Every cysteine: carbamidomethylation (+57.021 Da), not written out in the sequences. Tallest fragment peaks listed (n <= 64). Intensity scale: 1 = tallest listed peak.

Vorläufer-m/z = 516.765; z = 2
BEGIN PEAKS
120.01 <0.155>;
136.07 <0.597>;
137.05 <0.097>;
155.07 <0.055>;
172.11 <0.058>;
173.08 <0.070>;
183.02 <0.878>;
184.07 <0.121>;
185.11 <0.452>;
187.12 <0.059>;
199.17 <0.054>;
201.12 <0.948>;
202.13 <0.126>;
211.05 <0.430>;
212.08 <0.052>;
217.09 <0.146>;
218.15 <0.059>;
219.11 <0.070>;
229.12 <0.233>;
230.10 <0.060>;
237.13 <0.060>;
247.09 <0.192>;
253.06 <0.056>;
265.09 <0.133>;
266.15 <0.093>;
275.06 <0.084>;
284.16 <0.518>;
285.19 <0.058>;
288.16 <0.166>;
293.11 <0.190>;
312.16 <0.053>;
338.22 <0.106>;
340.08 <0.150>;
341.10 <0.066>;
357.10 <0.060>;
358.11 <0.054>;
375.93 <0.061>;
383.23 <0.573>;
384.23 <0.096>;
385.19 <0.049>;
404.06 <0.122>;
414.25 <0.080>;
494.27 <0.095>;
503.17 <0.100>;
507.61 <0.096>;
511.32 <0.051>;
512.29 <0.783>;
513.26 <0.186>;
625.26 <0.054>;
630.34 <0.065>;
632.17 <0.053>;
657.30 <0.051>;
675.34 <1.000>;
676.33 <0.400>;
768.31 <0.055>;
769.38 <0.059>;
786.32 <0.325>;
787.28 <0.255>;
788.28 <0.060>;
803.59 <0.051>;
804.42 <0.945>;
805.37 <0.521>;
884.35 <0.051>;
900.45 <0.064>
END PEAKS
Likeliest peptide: EVEYEVVR[Label:13C(6)15N(4)], probability 99%
Modified residues: a heavy SILAC label on R8 | Residues the ladder does not order: E1-V2
Peaks accounted for: Imm-Y at 136.07; y1 at 185.11; a2 at 201.12; b2-18 at 211.05; b2 at 229.12; y2 at 284.16; y5^2 at 338.22; b3-18 at 340.08; b3 at 358.11; y3 at 383.23; y3 M+1 at 384.23; y4-18 at 494.27; b4-18 at 503.17; parent-18^2 at 507.61; y4 at 512.29; y4 M+1 at 513.26; b5-18 at 632.17; y5-18 at 657.30; y5 at 675.34; y5 M+1 at 676.33; y6 at 804.42; y6 M+1 at 805.37

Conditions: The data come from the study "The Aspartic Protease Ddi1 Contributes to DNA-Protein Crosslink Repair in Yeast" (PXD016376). The sample analysed here came from Saccharomyces cerevisiae. The digestion used trypsin. Instrument: Orbitrap Fusion, HCD. Fragment masses are of low resolution, good to about 0.5 m/z.